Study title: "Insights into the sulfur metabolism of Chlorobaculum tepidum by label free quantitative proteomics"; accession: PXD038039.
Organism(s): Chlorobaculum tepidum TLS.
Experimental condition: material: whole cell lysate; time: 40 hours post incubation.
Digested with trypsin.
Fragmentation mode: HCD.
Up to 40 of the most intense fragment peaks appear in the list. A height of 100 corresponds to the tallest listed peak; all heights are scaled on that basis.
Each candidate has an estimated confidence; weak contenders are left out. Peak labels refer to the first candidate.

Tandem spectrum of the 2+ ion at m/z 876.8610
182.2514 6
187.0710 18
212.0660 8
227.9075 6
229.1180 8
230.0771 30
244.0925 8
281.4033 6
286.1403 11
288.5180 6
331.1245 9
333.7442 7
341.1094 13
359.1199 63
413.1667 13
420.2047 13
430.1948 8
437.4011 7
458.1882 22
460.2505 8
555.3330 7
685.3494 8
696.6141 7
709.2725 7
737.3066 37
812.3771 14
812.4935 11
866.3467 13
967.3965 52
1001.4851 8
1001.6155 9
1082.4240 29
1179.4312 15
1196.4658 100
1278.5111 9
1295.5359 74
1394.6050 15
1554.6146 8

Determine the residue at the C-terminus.
Arginine (R).

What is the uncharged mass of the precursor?
A neutral mass of 1751.707 Da follows from (m/z − 1.00728) × 2.

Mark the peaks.
420.2047 → y(3)
737.3066 → y(6)
866.3467 → y(7)
967.3965 → y(8)
1082.4240 → y(9)
1196.4658 → y(10)
1295.5359 → y(11)
1394.6050 → y(12)
230.0771 → b(3)
359.1199 → b(4)
458.1882 → b(5)
1179.4312 → y(10)-NH3
1278.5111 → y(11)-NH3
212.0660 → b(3)-H2O
341.1094 → b(4)-H2O
331.1245 → a(4)
430.1948 → a(5)
187.0710 → GE internal
229.1180 → EV internal
244.0925 → EN internal
286.1403 → GEV internal

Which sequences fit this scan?
DGGEVVNDTEGMENMR
Estimated confidence: 99%

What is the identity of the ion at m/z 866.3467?
You are looking at y(7) at m/z 866.3467, which corresponds to the last 7 residues (EGMENMR), charge 1+.

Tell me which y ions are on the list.
y3, y6, y7, y8, y9, y10, y11 and y12.

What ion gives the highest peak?
m/z 1196.4658 is labelled y(10), which refers to the last 10 residues (NDTEGMENMR), charge 1+.